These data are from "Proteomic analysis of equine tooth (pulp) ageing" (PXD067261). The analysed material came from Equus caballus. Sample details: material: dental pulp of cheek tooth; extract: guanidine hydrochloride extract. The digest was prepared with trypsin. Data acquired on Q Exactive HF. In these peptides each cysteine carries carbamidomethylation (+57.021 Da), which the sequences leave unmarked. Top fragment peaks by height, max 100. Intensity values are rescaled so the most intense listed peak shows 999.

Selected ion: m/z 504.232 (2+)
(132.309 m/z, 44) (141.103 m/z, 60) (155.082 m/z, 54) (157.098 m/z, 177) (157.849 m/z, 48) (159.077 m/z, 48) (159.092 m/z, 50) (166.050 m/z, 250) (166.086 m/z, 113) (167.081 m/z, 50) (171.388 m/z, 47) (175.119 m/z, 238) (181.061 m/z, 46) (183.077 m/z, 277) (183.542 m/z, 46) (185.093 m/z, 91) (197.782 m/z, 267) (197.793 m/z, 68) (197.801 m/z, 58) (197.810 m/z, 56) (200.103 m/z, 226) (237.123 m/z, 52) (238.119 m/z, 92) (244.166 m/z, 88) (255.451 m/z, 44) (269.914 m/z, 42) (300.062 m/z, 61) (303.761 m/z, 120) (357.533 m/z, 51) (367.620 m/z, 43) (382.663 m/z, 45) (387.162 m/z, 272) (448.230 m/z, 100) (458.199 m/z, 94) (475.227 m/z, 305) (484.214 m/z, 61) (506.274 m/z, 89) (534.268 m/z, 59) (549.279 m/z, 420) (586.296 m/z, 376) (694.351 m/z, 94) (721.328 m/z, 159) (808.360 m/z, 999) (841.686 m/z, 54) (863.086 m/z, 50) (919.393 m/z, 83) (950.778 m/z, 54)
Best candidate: AQSGDTSWR, probability 99%
Elemental formula: C41H62N14O16
Theoretical neutral mass: 1006.4468 Da
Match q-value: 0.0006
Protein match: Nestin (NES, F6YXF3)
Species: Equus caballus
Marked peaks:
- 175.119: y(1)
- 448.230: y(3)
- 549.279: y(4)
- 721.328: y(6)
- 808.360: y(7)
- 200.103: b(2)
- 919.393: y(8)-NH3
- 183.077: b(2)-NH3
- 159.092: imm. W